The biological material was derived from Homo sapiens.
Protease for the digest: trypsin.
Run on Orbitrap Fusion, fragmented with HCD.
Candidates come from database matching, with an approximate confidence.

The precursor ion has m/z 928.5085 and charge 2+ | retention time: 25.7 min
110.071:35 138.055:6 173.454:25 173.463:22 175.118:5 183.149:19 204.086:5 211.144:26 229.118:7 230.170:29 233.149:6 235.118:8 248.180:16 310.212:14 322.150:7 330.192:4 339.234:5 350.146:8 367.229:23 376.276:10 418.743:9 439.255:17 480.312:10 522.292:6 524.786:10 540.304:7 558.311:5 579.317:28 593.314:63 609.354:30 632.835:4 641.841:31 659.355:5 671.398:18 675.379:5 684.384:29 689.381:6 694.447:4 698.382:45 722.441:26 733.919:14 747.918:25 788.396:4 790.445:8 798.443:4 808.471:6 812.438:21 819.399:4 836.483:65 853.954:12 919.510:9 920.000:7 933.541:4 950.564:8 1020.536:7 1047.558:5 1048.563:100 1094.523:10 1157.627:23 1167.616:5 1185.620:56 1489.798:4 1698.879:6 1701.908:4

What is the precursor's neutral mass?
From (m/z − 1.00728) × 2 we get 1855.002 Da.

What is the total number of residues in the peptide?
A total of 14 residues.

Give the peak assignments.
233.149 -> y(2) | 671.398 -> y(6) | 1020.536 -> y(9) | 1489.798 -> y(13) | 367.229 -> b(1) | 480.312 -> b(2) | 609.354 -> b(3) | 722.441 -> b(4) | 836.483 -> b(5) | 933.541 -> b(6) | 1048.563 -> b(7) | 524.786 -> b(7)^2 | 1185.620 -> b(8) | 593.314 -> b(8)^2 | 641.841 -> b(9)^2 | 698.382 -> b(10)^2 | 747.918 -> b(11)^2 | 812.438 -> b(12)^2 | 790.445 -> y(7)-H2O | 1167.616 -> b(8)-H2O | 632.835 -> b(9)-H2O^2 | 689.381 -> b(10)-H2O^2 | 853.954 -> b(13)-H2O^2 | 339.234 -> a(1) | 694.447 -> a(4) | 1157.627 -> a(8) | 919.510 -> p-H2O^2 | 920.000 -> p-NH3^2 | 183.149 -> PI-CO internal | 211.144 -> PI internal | 229.118 -> VE internal | 235.118 -> HP internal | 310.212 -> PIV internal | 350.146 -> PDH internal | 439.255 -> PIVE internal | 540.304 -> PIVET internal | 659.355 -> PDHPIV internal | 110.071 -> immonium H | 230.170 -> cleaved tag

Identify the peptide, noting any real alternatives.
[TMT6plex]-HLEINPDHPIVETL (almost certain, 99%)